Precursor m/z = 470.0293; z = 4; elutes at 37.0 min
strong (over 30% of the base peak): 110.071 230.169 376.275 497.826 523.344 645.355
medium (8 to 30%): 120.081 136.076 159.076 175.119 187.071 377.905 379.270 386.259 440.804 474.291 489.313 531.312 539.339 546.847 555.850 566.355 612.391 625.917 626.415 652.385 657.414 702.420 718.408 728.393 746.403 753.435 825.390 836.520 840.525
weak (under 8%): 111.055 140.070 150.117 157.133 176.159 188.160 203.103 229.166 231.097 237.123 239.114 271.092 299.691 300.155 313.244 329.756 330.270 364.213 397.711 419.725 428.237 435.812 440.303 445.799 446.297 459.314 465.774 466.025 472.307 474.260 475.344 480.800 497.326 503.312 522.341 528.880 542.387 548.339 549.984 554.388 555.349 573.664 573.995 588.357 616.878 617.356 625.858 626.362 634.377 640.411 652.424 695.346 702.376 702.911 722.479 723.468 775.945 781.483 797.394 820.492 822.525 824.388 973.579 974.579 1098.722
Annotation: 376.28: y1, 523.34: y2, 440.80: y3^2, 497.83: y4^2, 566.36: y5^2, 377.91: y5^3, 616.88: y6^2, 775.95: y9^2, 474.29: b2, 531.31: b3, 645.36: b4, 746.40: b5, 489.31: y4-NH3^2, 728.39: b5-H2O, 446.30: a2, 503.31: a3, 617.36: a4, 718.41: a5, 465.77: p-NH3^4, 239.11: internal TH, 472.31: internal NK(tmt), 110.07: immonium H, 120.08: immonium F, 230.17: intact tag, 466.03: p-NH3^4 isotope
Best match: (tmt)-PFGNTHNK(tmt)FK(tmt)
ID confidence: 99%
Not ruled out: none in contention
Mods: a TMT 6/10/11-plex tag on the N-terminus, a TMT 6/10/11-plex tag on K8 and a TMT 6/10/11-plex tag on K10; Molecular formula: C79[13C]12H140N19[15N]3O20; Calculated mass: 1876.0928 Da; Intensity explained: 55%; Backbone bonds with an ion: 9 of 9; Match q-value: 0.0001; Protein: Creatine kinase M-type (Ckm, P07310); Protein positions: 2-11; Precursor neutral mass: 1876.088 Da

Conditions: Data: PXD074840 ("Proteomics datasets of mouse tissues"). This one is from Mus musculus. Tissue-resolved proteome and N-glycoproteome atlas of adult male and female C57BL/6N mice across many tissues. Each tissue was analysed as a TMT 11-plex set of five males and five females plus a pooled reference. Experimental condition: strain: C57BL/6N; sex: male and female mixed in TMT set. Digest: trypsin. Tandem mass spectra were obtained on Orbitrap Exploris 240 by means of HCD fragmentation.